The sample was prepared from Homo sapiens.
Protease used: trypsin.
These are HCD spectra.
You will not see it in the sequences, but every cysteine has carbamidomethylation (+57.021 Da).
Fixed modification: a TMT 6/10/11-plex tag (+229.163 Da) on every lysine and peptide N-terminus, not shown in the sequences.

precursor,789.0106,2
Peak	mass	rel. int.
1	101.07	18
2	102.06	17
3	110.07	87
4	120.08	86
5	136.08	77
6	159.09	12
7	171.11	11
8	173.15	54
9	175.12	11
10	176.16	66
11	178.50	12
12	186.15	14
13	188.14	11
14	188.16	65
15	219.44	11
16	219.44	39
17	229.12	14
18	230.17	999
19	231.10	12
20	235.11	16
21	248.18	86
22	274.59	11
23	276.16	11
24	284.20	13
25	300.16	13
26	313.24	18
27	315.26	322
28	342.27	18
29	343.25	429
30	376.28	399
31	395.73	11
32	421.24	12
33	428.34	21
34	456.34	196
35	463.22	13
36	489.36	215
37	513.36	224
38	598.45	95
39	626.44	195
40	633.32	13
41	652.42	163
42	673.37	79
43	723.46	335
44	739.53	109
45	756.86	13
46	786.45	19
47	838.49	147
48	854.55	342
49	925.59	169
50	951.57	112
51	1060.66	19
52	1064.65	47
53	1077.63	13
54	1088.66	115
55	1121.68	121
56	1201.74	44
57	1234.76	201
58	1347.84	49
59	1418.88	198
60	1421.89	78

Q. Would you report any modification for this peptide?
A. No, none to report.

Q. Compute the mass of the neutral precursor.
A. The expression (m/z − 1.00728) × 2 evaluates to 1576.007 Da.

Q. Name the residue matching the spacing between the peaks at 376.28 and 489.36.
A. Gap of 113.08 observed, consistent with residue mass 113.08 for leucine or isoleucine (L/I).

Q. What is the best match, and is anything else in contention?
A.
  ILGLLDAYLK (99%)

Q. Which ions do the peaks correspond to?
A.
- 376.28: y1
- 489.36: y2
- 652.42: y3
- 723.46: y4
- 838.49: y5
- 951.57: y6
- 1064.65: y7
- 1121.68: y8
- 1234.76: y9
- 343.25: b1
- 456.34: b2
- 513.36: b3
- 626.44: b4
- 739.53: b5
- 854.55: b6
- 925.59: b7
- 1088.66: b8
- 1201.74: b9
- 315.26: a1
- 428.34: a2
- 598.45: a4
- 1060.66: a8
- 171.11: int(LG)
- 229.12: int(LD)
- 235.11: int(AY)
- 284.20: int(LGL)
- 300.16: int(LDA)
- 463.22: int(LDAY)
- 136.08: immonium Y
- 230.17: tag ion

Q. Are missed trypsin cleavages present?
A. None.

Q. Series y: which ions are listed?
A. y1, y2, y3, y4, y5, y6, y7, y8 and y9.

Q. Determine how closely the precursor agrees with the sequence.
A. The deviation from the calculated m/z of 789.0076 is +3.9 ppm.

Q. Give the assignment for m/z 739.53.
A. m/z 739.53 corresponds to b5, i.e. the first 5 residues (ILGLL), charge 1+.